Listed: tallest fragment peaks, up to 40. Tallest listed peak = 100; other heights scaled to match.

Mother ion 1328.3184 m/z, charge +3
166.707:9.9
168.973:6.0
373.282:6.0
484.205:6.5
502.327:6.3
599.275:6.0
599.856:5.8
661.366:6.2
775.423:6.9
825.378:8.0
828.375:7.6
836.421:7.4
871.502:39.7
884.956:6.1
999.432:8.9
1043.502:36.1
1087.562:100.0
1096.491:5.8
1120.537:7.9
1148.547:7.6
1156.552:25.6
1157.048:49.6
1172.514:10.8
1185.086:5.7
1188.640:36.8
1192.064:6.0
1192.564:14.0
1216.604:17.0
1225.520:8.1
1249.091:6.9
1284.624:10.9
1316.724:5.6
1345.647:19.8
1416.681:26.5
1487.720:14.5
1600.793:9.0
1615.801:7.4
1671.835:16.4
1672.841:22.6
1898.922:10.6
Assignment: YIVERPLPGYPDAEAPEPSSAGAQAAEEPSGAGSEELIK, 90%
PTMs: none
Elemental formula: C174H268N44O63
Monoisotopic mass: 3981.9120 Da
Mass error: +5.4 ppm
Matched intensity: 79%
Bond coverage: 16 of 38
Protein match: Caveolae-associated protein 1 (CAVIN1, Q6NZI2)
Organism: Homo sapiens
Measured neutral mass: 3981.933 Da
Order taken from the database: Y1-R5, P6-L7, P8-Y10, P11-E14, P18-A21, G22-Q24, P29-A32, G33-E35, L37-K39
Ion assignments: y_3 at 373.282 | int. PDAEA at 484.205 | y_4 at 502.327 | b_5 at 661.366 | y_7 at 775.423 | b_15 2+ at 836.421 | b_7 at 871.502 | b_16 2+ at 884.956 | y_22 2+ at 1043.502 | y_11 at 1087.562 | b_21 2+ at 1120.537 | y_24 2+ at 1156.552 | y_24 2+ iso1 at 1157.048 | b_10 at 1188.640 | y_25 2+ at 1192.064 | y_25 2+ iso1 at 1192.564 | y_12 at 1216.604 | y_13 at 1345.647 | y_14 at 1416.681 | y_15 at 1487.720 | b_14 at 1600.793 | b_15 at 1671.835 | b_15 iso1 at 1672.841

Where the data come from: The material is from Homo sapiens. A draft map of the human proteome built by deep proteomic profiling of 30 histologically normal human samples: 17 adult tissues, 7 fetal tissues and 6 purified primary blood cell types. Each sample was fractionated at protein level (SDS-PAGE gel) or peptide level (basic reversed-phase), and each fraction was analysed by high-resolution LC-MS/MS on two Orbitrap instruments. Sample conditions: clinical group: histologically normal; time: adult; material: lung; extract: basic reversed-phase peptide fractionation; method: basic reversed-phase fractionation, LTQ Orbitrap Velos; fraction: 03. MS2 fragmentation method: HCD.